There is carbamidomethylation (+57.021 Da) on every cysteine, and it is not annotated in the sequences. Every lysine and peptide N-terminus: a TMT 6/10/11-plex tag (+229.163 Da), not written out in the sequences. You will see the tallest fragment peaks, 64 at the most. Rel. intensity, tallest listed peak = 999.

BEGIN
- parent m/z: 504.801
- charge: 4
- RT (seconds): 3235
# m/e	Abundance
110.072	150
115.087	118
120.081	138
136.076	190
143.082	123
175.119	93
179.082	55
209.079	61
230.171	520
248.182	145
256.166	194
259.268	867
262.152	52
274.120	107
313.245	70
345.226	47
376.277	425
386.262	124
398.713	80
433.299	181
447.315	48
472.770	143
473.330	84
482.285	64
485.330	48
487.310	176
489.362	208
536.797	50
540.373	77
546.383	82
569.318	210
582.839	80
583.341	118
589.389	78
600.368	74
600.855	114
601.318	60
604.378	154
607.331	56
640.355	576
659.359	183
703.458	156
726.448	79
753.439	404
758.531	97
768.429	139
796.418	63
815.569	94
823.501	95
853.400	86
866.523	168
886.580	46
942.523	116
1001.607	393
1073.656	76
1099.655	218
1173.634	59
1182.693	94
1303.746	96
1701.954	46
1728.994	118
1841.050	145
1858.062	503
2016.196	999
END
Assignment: VRDLTEEELGKIR
How sure: 0.90
Mods: only the fixed ones | Bonds covered: 7 of 12 | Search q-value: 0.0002 | Source protein: Small ribosomal subunit protein uS13 (rpsM, P20282) | Residues: 45-57 | Species: Bacillus subtilis | Order not fixed by the main ion series: V1-D3, T5-E6, L9-K11
Assignments: 2016.196 (precursor) | 230.171 (cleaved tag) | 583.341 (b3-NH3) | 1728.994 (b11) | 1303.746 (y9) | 815.569 (y5) | 175.119 (y1) | 1073.656 (y7) | 600.368 (b3) | 601.318 (b8(2+)) | 536.797 (b7(2+))

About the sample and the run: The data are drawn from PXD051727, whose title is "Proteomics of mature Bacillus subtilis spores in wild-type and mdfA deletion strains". Species: Bacillus subtilis PY79. Conditions of this sample: strain: PY79; material: mature spores; extract: high pH reversed-phase peptide fraction; fraction: 4. Digestion: trypsin. The instrument was Orbitrap Fusion.